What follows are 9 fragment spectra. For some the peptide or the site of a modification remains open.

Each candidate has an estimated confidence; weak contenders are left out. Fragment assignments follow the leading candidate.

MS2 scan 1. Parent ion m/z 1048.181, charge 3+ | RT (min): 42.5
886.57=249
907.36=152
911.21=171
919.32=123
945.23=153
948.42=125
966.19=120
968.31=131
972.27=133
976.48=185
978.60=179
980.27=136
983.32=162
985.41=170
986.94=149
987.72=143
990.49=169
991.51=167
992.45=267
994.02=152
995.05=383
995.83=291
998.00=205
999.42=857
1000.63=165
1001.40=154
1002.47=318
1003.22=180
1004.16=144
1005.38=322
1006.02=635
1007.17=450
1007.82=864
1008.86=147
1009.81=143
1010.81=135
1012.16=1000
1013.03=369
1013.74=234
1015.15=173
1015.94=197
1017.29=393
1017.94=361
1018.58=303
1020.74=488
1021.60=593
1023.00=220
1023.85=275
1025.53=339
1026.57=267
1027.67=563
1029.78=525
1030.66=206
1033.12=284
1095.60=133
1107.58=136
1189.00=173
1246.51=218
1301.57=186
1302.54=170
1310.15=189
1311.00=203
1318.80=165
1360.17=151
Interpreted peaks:
| m/z | ion |
|---|---|
| 911.21 | b15++ |
| 978.60 | y17++ |
| 1095.60 | y10 |
| 1107.58 | y20++ |
| 1189.00 | y21++ |
| 1246.51 | y22++ |
| 1360.17 | y24++ |
Rank 1: FYLVQDYNSGN[Deamidated]KFGWVKEGDVVYNTAK
Match confidence: 30%
Other possibilities: FYLVQDYNSGNKFGWVKEGDVVYN[Deamidated]TAK (5%); FYLVQDYNSGNKFGWVKEGDVVYNTAK picked at isotope +1 (5%); anything else (60%)

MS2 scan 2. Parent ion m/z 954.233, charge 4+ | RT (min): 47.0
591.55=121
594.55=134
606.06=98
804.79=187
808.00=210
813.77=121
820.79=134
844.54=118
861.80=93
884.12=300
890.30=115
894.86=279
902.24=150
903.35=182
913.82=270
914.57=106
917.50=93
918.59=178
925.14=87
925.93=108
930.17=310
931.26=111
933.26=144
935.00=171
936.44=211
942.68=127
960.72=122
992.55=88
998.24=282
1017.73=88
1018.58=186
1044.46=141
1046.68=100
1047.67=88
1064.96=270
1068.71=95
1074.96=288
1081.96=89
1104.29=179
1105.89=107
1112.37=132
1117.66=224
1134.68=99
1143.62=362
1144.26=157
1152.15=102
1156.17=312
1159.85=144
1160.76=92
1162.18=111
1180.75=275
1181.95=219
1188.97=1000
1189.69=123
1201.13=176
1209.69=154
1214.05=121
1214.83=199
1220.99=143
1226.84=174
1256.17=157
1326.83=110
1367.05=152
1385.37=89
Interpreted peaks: no assignments
Rank 1: unknown

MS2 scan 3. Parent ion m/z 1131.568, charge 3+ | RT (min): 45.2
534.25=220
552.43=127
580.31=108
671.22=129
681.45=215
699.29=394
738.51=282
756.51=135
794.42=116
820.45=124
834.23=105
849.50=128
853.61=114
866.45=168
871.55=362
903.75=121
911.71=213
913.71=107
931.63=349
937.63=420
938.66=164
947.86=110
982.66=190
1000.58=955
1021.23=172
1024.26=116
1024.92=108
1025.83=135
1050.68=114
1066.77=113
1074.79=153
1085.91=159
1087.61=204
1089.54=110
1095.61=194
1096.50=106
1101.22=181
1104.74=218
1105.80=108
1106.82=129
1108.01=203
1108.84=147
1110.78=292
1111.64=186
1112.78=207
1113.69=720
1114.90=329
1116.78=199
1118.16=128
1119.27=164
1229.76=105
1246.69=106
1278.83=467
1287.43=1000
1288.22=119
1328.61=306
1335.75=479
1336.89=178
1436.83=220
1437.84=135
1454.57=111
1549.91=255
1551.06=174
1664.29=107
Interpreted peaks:
| m/z | ion |
|---|---|
| 580.31 | y5 |
| 681.45 | y6 |
| 738.51 | y7 |
| 820.45 | b8 |
| 849.50 | y8-NH3 |
| 866.45 | y8 |
| 913.71 | b17-H2O++ |
| 937.63 | y9 |
| 938.66 | y9 13C |
| 1050.68 | y10 |
| 1066.77 | y20++ |
| 1229.76 | y23-H2O++ |
| 1278.83 | y12 |
| 1287.43 | y24++ |
| 1328.61 | b25++ |
| 1335.75 | y13 |
| 1436.83 | y14 |
| 1437.84 | y14 13C |
| 1549.91 | y15 |
| 1551.06 | y15 13C |
Rank 1: SNN[Deamidated]GLSM[Oxidation]VPWGTKNQVILTGNNIAQGTFNATK
Match confidence: 65%
Other possibilities: SN[Deamidated]NGLSM[Oxidation]VPWGTKNQVILTGNNIAQGTFNATK (15%); anything else (20%)
The site of the modification is ambiguous.

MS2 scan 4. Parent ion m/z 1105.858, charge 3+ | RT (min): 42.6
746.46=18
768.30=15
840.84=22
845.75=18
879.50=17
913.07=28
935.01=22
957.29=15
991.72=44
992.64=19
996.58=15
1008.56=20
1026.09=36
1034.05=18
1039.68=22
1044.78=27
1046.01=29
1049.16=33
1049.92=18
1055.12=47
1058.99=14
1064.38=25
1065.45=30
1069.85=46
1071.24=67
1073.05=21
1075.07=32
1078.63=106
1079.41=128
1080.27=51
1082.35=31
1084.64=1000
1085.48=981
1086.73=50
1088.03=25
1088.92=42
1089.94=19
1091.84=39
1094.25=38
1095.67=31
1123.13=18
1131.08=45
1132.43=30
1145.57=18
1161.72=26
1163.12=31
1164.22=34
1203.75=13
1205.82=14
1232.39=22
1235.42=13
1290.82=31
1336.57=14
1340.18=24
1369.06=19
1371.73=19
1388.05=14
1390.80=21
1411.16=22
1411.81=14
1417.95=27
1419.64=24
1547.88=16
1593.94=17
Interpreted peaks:
| m/z | ion |
|---|---|
| 991.72 | y8 |
| 992.64 | y8 13C |
| 1163.12 | b19++ |
| 1419.64 | b12 |
Rank 1: VGTRC[Carbamidomethyl]C[Propionamide]TKPESERM[Oxidation]PC[Carbamidomethyl]TEDYLSLILNR
Match confidence: 25%
Other possibilities: anything else (75%)

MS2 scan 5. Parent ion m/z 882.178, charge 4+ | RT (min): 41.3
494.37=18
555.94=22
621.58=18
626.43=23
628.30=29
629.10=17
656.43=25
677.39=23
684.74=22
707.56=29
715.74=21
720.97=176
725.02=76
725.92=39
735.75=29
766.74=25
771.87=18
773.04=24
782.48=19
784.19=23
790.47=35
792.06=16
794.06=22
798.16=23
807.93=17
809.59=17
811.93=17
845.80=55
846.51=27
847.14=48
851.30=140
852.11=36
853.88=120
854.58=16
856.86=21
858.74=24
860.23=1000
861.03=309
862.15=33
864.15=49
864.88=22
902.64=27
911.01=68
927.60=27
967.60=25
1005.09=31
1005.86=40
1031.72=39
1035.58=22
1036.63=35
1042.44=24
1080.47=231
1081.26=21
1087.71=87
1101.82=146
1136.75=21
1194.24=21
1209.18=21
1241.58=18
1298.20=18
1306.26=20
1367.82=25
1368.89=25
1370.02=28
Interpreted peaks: no assignments
Rank 1: no reliable match

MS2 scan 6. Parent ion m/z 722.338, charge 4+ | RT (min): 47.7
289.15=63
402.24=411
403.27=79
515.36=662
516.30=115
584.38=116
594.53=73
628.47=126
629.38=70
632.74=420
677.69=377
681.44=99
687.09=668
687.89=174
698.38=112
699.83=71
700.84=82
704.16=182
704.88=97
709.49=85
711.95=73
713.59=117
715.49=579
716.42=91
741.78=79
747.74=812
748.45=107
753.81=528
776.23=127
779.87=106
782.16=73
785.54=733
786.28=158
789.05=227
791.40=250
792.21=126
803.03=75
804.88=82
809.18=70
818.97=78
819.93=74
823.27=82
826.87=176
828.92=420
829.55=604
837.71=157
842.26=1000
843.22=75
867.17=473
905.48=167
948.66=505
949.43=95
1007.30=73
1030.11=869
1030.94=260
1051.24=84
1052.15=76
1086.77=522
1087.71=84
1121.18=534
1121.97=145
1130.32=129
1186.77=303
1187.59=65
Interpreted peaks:
| m/z | ion |
|---|---|
| 289.15 | y2 |
| 402.24 | y3 |
| 403.27 | y3 13C |
| 515.36 | y4 |
| 516.30 | y4 13C |
| 594.53 | b14+++ |
| 628.47 | y5 |
| 632.74 | b15+++ or y15+++ |
| 687.09 | b16+++ |
| 698.38 | y6-NH3 or y17-H2O+++ |
| 715.49 | y6 |
| 716.42 | y6 13C |
| 753.81 | b18+++ |
| 776.23 | b6 |
| 779.87 | y19+++ |
| 804.88 | y13++ |
| 867.17 | b21+++ |
| 1030.11 | b16++ |
| 1086.77 | b17++ |
| 1186.77 | b19++ |
Rank 1: C[Carbamidomethyl]C[Carbamidomethyl]TKPESERMPC[Carbamidomethyl]TE[Methyl]DYLSLILNR
Match confidence: 25%
Other possibilities: C[Carbamidomethyl]C[Carbamidomethyl]TKPESE[Methyl]RMPC[Carbamidomethyl]TEDYLSLILNR (25%); C[Carbamidomethyl]C[Carbamidomethyl]TKPESER[Methyl]MPC[Carbamidomethyl]TEDYLSLILNR (10%); C[Carbamidomethyl]C[Carbamidomethyl]TKPESERMPC[Carbamidomethyl]TED[Methyl]YLSLILNR (10%); anything else (30%)
The site of the modification is ambiguous.

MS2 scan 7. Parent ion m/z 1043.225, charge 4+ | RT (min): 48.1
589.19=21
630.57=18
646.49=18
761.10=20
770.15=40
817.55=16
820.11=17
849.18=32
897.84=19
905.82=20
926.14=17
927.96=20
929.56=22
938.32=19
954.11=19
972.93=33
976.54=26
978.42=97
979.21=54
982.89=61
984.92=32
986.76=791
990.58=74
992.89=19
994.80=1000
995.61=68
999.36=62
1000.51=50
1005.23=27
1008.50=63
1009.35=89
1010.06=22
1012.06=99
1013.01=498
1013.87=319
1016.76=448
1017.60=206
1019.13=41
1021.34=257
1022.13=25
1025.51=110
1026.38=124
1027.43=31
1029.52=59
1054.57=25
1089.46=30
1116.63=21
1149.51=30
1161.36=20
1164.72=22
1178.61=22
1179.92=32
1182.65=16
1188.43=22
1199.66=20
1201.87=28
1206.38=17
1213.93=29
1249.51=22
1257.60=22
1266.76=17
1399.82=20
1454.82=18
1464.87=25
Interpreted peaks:
| m/z | ion |
|---|---|
| 1089.46 | y10-NH3 |
| 1249.51 | b12-NH3 |
Rank 1: QNGDGWGLSSTYDIGEGISFGAAYASSDRTDDQTQLSTAK
Match confidence: 25%
Other possibilities: SIEMC[Carbamidomethyl]NDYNIFRQC[Carbamidomethyl]YC[Carbamidomethyl]GC[Carbamidomethyl]VFAAMQQGIDFKTVNK picked at isotope +2 (15%); anything else (60%)
Another sequence also explains some of the peaks.

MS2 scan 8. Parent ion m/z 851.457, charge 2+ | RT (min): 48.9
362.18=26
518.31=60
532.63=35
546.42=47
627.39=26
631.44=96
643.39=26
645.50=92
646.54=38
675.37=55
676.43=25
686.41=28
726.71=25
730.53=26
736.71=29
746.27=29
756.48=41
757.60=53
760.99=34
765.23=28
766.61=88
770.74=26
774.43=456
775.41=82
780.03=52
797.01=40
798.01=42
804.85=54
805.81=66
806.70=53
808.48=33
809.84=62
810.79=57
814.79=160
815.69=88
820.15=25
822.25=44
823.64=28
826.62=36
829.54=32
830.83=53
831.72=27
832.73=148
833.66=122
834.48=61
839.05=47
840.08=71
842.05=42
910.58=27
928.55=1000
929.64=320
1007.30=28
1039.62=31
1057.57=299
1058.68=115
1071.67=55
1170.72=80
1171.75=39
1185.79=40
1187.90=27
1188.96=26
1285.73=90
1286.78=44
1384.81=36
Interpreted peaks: no assignments
Rank 1: not identified

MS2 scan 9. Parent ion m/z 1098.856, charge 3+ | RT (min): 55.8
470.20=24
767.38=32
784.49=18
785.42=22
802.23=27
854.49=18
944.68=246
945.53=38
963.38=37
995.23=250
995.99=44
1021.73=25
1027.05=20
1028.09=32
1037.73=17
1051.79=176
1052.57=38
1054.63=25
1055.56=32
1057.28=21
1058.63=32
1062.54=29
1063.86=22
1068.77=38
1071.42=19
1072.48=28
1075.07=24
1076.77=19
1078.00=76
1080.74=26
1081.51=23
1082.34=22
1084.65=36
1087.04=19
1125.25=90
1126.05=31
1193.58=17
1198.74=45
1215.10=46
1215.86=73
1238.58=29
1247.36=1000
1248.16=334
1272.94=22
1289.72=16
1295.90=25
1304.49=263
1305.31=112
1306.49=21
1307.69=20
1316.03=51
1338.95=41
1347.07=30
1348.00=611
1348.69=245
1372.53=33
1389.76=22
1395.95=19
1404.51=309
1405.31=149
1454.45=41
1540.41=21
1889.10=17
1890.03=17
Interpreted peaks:
| m/z | ion |
|---|---|
| 470.20 | b5-NH3 |
| 785.42 | b8-NH3 |
| 802.23 | b8 |
| 854.49 | y7 |
| 944.68 | y16++ |
| 995.23 | y17++ |
| 1027.05 | y27+++ |
| 1051.79 | y18++ |
| 1054.63 | y9 |
| 1125.25 | y19++ |
| 1193.58 | b11 |
| 1198.74 | y20++ |
| 1247.36 | y21++ |
| 1304.49 | y22++ or b24-H2O++ |
| 1348.00 | y23++ |
| 1389.76 | b13-H2O |
| 1404.51 | y24++ |
| 1454.45 | y25++ |
Rank 1: SENGVISN[Deamidated]PFFLTPEESVYEAEALM[Oxidation]GKYR
Match confidence: 55%
Other possibilities: SEN[Deamidated]GVISNPFFLTPEESVYEAEALM[Oxidation]GKYR (25%); anything else (20%)
The site of the modification is ambiguous.

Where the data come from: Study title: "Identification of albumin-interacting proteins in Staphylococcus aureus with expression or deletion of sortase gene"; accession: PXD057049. The analysed material came from Staphylococcus aureus. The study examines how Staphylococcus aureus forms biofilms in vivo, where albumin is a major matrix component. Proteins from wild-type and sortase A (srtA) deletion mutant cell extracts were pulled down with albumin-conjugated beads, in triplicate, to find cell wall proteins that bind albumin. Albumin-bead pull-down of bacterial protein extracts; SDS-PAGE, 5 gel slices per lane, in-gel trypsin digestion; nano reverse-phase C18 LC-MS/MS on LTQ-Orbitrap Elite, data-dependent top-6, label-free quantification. The sample was digested using trypsin. Instrument = LTQ Orbitrap Elite; fragmentation = CID. Expect fragment mass errors of up to 0.5 m/z.